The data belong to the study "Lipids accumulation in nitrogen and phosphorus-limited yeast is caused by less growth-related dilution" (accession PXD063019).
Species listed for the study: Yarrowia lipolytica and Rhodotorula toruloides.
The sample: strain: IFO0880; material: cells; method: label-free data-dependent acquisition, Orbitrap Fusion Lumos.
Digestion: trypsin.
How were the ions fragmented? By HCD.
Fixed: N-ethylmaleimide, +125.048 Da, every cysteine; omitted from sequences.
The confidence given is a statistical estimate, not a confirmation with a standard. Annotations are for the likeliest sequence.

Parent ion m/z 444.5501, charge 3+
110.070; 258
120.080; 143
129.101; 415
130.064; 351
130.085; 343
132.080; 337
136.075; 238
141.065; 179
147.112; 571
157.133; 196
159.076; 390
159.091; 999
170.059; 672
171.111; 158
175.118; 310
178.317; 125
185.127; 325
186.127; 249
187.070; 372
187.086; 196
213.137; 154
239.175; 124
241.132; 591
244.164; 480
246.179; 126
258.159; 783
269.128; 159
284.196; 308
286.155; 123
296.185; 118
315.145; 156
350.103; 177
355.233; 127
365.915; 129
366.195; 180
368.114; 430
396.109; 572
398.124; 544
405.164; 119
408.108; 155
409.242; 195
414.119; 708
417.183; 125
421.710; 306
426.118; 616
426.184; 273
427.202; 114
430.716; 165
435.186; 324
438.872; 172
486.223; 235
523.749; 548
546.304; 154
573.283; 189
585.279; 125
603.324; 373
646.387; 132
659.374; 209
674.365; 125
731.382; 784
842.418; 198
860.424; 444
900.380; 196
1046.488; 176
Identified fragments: 159.091: imm(W) | 731.382: y7 | 258.159: a2 | 147.112: y1 | 523.749: y10++ | 860.424: y8 | 129.101: y1-H2O | 603.324: y5 | 130.085: y1-NH3 | 421.710: y8-H2O++ | 110.070: imm(H) | 136.075: imm(Y) | 842.418: y8-H2O | 409.242: y3 | 573.283: y11++ | 366.195: y7++ | 1046.488: y10 | 438.872: parent-NH3+++ | 430.716: y8++ | 546.304: y4 | 246.179: y2 | 674.365: y6 | 286.155: b2
Shortlist:
- WVGEEGAGHYVK (confident)
Modifications: none | Mass error: -1.6 ppm | Backbone bonds with an ion: 10 of 11 | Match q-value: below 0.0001 | Observed mass: 1330.628 Da | Order not fixed by the main ion series: G3-E4